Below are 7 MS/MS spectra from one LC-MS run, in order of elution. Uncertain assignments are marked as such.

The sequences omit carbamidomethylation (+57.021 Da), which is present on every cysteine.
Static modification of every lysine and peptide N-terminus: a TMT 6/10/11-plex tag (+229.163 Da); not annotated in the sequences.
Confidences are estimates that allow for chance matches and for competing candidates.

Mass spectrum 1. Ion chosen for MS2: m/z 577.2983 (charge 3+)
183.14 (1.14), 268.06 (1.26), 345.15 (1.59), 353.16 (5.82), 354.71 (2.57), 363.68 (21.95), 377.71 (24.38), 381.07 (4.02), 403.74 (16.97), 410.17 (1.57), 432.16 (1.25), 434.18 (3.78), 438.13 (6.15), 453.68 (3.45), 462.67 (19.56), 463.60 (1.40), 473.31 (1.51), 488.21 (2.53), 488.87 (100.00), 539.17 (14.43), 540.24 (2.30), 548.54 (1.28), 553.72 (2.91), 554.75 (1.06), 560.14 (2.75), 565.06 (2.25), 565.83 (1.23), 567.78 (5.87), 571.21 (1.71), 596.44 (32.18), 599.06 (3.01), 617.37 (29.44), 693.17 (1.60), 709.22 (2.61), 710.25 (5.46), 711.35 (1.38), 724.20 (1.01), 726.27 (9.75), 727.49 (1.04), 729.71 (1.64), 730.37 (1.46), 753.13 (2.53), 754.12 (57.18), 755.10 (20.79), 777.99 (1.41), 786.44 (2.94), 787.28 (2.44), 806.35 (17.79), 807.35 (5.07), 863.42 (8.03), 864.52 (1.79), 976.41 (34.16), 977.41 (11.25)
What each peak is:
* 539.17 = y5
* 709.22 = y7 +IG
* 806.35 = y8 +P
* 403.74 = y8 2+
* 863.42 = y9 +G
* 976.41 = y10 +P[+15.9949]
* 488.87 = y10 2+
* 345.15 = b1 +D
* 560.14 = b4 +GAS
* 617.37 = b5 +G
* 754.12 = b6 +H
* 377.71 = b6 2+
* 434.18 = b7 2+ +P[+15.9949]
* 567.78 = b10 2+ +GPI
* 596.44 = b11 2+ +G
* 453.68 = b8-H2O 2+
* 726.27 = a6
* 462.67 = b8 2+ or y15 3+
* 540.24 = y5 13C
* 755.10 = b6 13C
* 807.35 = y8 13C
* 864.52 = y9 13C
* 977.41 = y10 13C
Top candidate: DGASGHP[+15.9949]GPIGPP[+15.9949]GPR
Assignment confidence: 0.65
Alternatives: n/a

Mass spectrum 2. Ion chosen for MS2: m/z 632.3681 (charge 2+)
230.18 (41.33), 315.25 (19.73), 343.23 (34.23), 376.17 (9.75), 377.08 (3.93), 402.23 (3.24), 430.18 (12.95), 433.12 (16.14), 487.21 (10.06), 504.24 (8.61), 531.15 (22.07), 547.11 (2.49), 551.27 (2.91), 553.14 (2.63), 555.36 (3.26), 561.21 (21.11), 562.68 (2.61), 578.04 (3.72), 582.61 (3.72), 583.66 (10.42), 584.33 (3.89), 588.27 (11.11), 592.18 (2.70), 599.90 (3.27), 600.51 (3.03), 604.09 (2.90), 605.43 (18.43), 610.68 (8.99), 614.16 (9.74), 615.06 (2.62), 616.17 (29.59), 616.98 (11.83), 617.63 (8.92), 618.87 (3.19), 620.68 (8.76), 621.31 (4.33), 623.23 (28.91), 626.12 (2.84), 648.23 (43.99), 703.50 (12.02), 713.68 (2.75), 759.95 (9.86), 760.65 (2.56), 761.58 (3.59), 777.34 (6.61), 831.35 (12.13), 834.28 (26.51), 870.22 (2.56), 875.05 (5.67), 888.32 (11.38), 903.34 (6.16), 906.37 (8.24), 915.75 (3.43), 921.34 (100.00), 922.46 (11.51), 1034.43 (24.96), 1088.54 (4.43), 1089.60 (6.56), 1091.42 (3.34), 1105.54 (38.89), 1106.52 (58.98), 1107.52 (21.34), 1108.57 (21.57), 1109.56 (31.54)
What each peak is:
* 376.17 = y1 +K
* 433.12 = y2 +G
* 504.24 = y3 +A
* 561.21 = y4 +G
* 648.23 = y5 +S
* 777.34 = y6 +E
* 834.28 = y7 +G
* 921.34 = y8 +S
* 343.23 = b1 +I
* 430.18 = b2 +S
* 487.21 = b3 +G
* 616.17 = b4 +E
* 831.35 = b7 +SGA
* 888.32 = b8 +G
* 903.34 = y8-H2O
* 315.25 = a1
* 402.23 = a2
* 588.27 = a4
* 623.23 = p-H2O 2+
* 616.98 = b4 13C
* 922.46 = y8 13C
Top candidate: ISGESGAGK
Assignment confidence: 0.99
Alternatives: n/a
Modifications: only the fixed ones
Mass error: -1.6 ppm
Cleavage: one end was not made by the enzyme

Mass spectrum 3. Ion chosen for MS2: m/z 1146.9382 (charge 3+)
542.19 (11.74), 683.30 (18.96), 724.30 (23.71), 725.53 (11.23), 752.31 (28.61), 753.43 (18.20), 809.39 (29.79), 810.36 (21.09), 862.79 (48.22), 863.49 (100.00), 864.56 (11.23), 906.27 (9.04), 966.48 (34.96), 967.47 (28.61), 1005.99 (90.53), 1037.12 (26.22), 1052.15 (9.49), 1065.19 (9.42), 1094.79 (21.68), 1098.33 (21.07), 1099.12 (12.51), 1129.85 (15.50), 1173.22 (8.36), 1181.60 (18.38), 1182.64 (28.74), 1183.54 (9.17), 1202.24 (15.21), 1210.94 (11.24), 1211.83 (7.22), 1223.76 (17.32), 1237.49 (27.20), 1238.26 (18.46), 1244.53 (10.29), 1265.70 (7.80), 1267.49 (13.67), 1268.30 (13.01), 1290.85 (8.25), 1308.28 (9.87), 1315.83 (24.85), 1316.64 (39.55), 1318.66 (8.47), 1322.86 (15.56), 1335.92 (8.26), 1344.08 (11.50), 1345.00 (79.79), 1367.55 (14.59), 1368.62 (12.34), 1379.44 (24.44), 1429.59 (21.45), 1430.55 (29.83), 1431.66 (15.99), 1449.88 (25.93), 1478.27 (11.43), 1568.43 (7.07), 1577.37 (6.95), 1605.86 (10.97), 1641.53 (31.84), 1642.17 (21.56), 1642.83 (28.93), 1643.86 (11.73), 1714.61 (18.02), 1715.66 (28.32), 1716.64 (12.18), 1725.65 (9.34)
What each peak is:
* 683.30 = y7
* 966.48 = y10 +P[+15.9949]GL
* 1181.60 = y13 +SGA
* 1367.55 = y15 +GE
* 862.79 = y16 2+ +K
* 1005.99 = y19 2+ +P[+15.9949]GD
* 1098.33 = y21 2+ +GQ
* 1210.94 = y24 2+ +GPA
* 1267.49 = y25 2+ +P[+15.9949]
* 1315.83 = y26 2+ +P
* 1344.08 = y27 2+ +G
* 542.19 = b4
* 752.31 = b6 +PI
* 809.39 = b7 +G
* 906.27 = b8 +P
* 1244.53 = b12
* 1429.59 = b14 +GQ
* 1714.61 = b17 +P[+15.9949]GD
* 1065.19 = b19 2+ +KG
* 1129.85 = b20 2+ +E
* 1237.49 = b23 2+ +SGA
* 1173.22 = b21 2+ or y23-H2O 2+
* 753.43 = b6 13C
* 1368.62 = y15 13C
Top candidate: GPTGPIGPP[+15.9949]GPAGQP[+15.9949]GDKGESGAP[+15.9949]GLP[+15.9949]GIAGPR
Assignment confidence: 0.65
Alternatives: n/a

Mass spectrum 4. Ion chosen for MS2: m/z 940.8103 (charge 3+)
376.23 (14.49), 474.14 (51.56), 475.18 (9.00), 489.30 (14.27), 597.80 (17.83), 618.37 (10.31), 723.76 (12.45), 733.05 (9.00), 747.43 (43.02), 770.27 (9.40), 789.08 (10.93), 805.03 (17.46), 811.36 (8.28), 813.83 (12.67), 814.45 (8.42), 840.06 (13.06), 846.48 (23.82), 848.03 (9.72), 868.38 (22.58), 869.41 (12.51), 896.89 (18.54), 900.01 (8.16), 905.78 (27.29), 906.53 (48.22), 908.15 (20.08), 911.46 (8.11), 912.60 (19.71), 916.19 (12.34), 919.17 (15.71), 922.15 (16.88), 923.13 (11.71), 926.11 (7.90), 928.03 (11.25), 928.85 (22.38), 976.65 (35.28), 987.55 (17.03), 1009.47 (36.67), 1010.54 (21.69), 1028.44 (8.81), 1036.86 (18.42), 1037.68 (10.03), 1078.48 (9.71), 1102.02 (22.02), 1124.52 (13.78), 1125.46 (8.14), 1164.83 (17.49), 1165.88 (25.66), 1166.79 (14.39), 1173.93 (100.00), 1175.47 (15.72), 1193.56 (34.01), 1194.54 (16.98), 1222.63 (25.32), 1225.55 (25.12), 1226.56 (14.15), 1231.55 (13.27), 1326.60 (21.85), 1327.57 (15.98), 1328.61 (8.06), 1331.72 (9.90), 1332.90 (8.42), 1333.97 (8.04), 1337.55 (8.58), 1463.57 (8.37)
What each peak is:
* 376.23 = y1 +K
* 489.30 = y2 +I
* 618.37 = y3 +E
* 846.48 = y5 +VE
* 1009.47 = y6 +Y
* 1124.52 = y7 +D
* 1225.55 = y8 +T
* 1326.60 = y9 +T
* 1463.57 = y10 +H
* 813.83 = y11 2+ +Y
* 928.03 = y13 2+ +ID
* 976.65 = y14 2+ +P
* 1173.93 = y18 2+
* 1231.55 = y19 2+ +N[+0.9840]
* 474.14 = b2 +EN[+0.9840]
* 868.38 = b6
* 1078.48 = b8 +PI
* 1193.56 = b9 +D
* 905.78 = b14 2+
* 987.55 = b15 2+ +Y
* 1036.86 = b16 2+ +V
* 1165.88 = b18 2+ +EE
* 805.03 = y11-H2O 2+
* 896.89 = b14-H2O 2+
* 747.43 = y4 or b11 2+
* 475.18 = b2 13C
* 869.41 = b6 13C
* 1010.54 = y6 13C
* 1125.46 = y7 13C
* 1194.54 = b9 13C
* 1226.56 = y8 13C
* 1327.57 = y9 13C
Top candidate: EN[+0.9840]GVTHPIDYHTTDYVEEIK picked at isotope +1
Assignment confidence: 0.90
Alternatives: n/a
Modifications: deamidation on N2

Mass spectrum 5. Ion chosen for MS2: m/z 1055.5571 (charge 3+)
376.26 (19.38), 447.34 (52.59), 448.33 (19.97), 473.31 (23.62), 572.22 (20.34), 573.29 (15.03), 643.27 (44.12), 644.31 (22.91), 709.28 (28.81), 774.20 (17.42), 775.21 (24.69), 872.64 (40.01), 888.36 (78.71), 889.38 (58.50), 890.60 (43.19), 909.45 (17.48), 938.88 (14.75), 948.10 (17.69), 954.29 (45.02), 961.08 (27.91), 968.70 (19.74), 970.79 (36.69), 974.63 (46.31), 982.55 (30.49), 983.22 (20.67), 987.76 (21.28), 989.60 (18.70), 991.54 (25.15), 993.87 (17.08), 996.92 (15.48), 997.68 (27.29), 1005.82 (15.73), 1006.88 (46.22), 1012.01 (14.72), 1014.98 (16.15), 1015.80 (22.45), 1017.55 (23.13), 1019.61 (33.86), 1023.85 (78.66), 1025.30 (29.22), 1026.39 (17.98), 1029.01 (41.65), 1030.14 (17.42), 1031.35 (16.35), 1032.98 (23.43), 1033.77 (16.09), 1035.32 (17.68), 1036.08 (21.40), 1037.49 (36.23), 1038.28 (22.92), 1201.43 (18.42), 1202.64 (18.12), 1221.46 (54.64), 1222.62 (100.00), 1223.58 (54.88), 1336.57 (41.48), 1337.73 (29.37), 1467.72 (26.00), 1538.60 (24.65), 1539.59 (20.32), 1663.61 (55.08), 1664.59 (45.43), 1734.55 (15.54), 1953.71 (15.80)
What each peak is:
* 1201.43 = y11
* 970.79 = y18 2+
* 1037.49 = b17-H2O 2+
* 473.31 = a2
* 872.64 = y16 2+ or y8
Top candidate: DRDGQPQVVPVEGSLREVTVSDLDPAR picked at isotope +1
Assignment confidence: 0.60
Alternatives: n/a

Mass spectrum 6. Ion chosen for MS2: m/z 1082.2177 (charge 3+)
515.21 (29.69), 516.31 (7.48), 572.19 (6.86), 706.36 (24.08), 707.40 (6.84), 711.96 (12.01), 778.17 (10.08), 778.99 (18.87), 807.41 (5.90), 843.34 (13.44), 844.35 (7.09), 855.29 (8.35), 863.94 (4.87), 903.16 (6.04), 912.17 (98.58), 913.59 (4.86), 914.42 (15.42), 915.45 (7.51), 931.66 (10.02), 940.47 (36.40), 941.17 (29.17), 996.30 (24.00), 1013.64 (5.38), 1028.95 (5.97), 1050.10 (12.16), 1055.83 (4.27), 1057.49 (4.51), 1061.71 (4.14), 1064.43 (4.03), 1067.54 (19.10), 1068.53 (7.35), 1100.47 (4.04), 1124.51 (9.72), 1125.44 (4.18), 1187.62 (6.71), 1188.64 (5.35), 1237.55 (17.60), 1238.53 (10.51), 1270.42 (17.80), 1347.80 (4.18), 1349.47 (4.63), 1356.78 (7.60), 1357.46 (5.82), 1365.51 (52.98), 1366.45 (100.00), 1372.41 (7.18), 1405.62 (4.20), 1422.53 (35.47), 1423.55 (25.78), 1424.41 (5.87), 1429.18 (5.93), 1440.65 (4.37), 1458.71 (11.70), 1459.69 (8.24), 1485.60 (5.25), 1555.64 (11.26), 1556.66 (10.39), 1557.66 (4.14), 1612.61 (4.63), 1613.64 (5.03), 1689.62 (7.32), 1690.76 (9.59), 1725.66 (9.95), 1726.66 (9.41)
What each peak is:
* 706.36 = y6
* 843.34 = y7 +H
* 914.42 = y8 +A
* 1013.64 = y9 +V
* 1100.47 = y10 +S
* 1187.62 = y11 +S
* 1458.71 = y14 +P[+15.9949]GT
* 1555.64 = y15 +P
* 778.17 = y15 2+
* 1612.61 = y16 +G
* 1725.66 = y17 +P[+15.9949]
* 912.17 = y18 2+ +P
* 940.47 = y19 2+ +G
* 515.21 = b3 +GLD
* 572.19 = b4 +G
* 855.29 = b7 +P[+15.9949]P[+15.9949]G
* 1067.54 = b9 +PD
* 1124.51 = b10 +G
* 1237.55 = b11 +L
* 1422.53 = b13 +QG
* 711.96 = b13 2+
* 1689.62 = b16 +PP[+15.9949]G
* 1270.42 = b25 2+
* 1440.65 = y14-H2O
* 1356.78 = y28-H2O 2+
* 1405.62 = b13-NH3
* 1365.51 = b12 or y28 2+
* 516.31 = b3 13C
* 707.40 = y6 13C
* 844.35 = y7 13C
* 915.45 = y8 13C
* 1068.53 = b9 13C
* 1125.44 = b10 13C
* 1188.64 = y11 13C
* 1238.53 = b11 13C
* 1423.55 = b13 13C
* 1459.69 = y14 13C
* 1556.66 = y15 13C
* 1613.64 = y16 13C
* 1726.66 = y17 13C
Top candidate: GLDGP[+15.9949]P[+15.9949]GPDGLQGPP[+15.9949]GPP[+15.9949]GTSSVAHGFLITR
Assignment confidence: 0.55
Alternatives: GLDGPP[+15.9949]GP[+15.9949]DGLQGPP[+15.9949]GPP[+15.9949]GTSSVAHGFLITR (0.15)

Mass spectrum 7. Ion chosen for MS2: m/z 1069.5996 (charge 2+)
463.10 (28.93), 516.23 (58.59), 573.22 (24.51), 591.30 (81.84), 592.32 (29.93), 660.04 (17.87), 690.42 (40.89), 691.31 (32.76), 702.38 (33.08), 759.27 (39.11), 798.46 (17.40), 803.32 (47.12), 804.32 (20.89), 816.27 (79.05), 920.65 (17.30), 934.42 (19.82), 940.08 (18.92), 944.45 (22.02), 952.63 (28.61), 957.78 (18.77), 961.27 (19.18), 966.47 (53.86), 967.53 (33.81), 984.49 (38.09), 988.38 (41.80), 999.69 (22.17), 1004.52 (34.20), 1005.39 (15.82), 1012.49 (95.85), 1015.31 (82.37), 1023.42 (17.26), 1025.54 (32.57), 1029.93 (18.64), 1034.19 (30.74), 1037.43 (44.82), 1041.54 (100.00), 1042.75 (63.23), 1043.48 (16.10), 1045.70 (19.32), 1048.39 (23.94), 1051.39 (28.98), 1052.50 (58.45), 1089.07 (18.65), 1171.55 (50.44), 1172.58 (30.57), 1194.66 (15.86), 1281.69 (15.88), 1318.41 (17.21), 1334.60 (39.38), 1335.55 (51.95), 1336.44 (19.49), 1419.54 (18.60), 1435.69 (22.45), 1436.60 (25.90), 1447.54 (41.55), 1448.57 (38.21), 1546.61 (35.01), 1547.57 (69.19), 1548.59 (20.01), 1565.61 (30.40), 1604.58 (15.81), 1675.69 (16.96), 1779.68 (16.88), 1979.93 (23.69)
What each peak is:
* 463.10 = y2 +SK
* 591.30 = y4 +GA
* 690.42 = y5 +V
* 803.32 = y6 +L
* 966.47 = y7 +Y
* 1435.69 = y11
* 573.22 = b3 +ETL
* 702.38 = b4 +E
* 816.27 = b5 +N
* 944.45 = b6 +Q
* 1171.55 = b8 +NL
* 1334.60 = b9 +Y
* 1447.54 = b10 +L
* 1546.61 = b11 +V
* 798.46 = b5-H2O
* 592.32 = y4 13C
* 804.32 = y6 13C
* 967.53 = y7 13C
* 1172.58 = b8 13C
* 1448.57 = b10 13C
Top candidate: ETLENQNLYLVGASK picked at isotope +1
Assignment confidence: 0.98
Alternatives: n/a
Modifications: only the fixed ones

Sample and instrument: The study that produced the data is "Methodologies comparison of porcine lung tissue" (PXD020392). Species: Sus scrofa domesticus. Experimental condition: material: lung tissue; tmt mix: control and hydrogen sulfide inhalation lung samples; fraction: fraction 4. The digesting enzyme was trypsin. Fragmentation: CID; instrument: Orbitrap Fusion Lumos. Expect fragment mass errors of up to 0.5 m/z.